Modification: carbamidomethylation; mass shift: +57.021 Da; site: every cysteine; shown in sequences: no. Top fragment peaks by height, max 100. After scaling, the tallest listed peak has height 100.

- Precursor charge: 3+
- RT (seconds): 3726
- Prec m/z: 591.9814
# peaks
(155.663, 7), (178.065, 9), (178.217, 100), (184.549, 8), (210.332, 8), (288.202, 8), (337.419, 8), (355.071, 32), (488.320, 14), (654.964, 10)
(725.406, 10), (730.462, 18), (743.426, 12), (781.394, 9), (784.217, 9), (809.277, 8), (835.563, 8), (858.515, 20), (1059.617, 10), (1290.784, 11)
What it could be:
- CQGNLETLQK[GG]TVLR (0.90)
PTMs: a diglycine remnant of ubiquitin on K10
Chemical formula: C73H128N24O25S
Theoretical neutral mass: 1772.9203 Da
Matched intensity: 22%
Backbone bonds with an ion: 5 of 13
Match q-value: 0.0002
Protein: General transcription and DNA repair factor IIH helicase subunit XPD (ERCC2, P18074)
Organism: Homo sapiens
Neutral mass: 1772.922 Da
Ions assigned: [(288.202, "y2"), (488.320, "y4"), (730.462, "y5"), (858.515, "y6"), (743.426, "y12++")]

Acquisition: Biological source: Homo sapiens. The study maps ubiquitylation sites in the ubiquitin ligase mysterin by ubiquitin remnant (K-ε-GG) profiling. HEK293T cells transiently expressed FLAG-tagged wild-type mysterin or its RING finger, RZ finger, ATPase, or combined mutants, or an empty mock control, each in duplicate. Sample details: strain: HEK293T; material: cells; extract: K-ε-GG ubiquitin remnant peptide enrichment. Protease: trypsin. Acquisition: HCD on Orbitrap Fusion Lumos.